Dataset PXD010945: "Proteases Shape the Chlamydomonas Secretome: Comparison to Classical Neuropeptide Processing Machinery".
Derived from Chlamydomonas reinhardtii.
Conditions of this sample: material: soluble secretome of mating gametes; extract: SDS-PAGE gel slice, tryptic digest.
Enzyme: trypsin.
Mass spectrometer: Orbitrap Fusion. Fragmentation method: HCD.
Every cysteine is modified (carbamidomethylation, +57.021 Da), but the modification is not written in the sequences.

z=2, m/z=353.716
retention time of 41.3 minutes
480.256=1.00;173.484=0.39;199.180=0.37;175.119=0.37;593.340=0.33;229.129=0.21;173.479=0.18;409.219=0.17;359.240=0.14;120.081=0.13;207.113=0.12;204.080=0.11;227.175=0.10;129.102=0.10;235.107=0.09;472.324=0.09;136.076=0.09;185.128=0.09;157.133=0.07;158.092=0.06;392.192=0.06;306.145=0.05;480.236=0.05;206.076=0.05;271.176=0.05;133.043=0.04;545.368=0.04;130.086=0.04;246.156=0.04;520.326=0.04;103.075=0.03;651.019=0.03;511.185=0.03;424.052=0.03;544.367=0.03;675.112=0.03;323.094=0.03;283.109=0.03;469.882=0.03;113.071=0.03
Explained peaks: 129.102 is y1-H2O, 130.086 is y1-NH3, 120.081 is immonium F
Possible identities:
#1 KGGGIFK, probability 0.60
#2 anything else, probability 0.40
Observed mass: 705.417 Da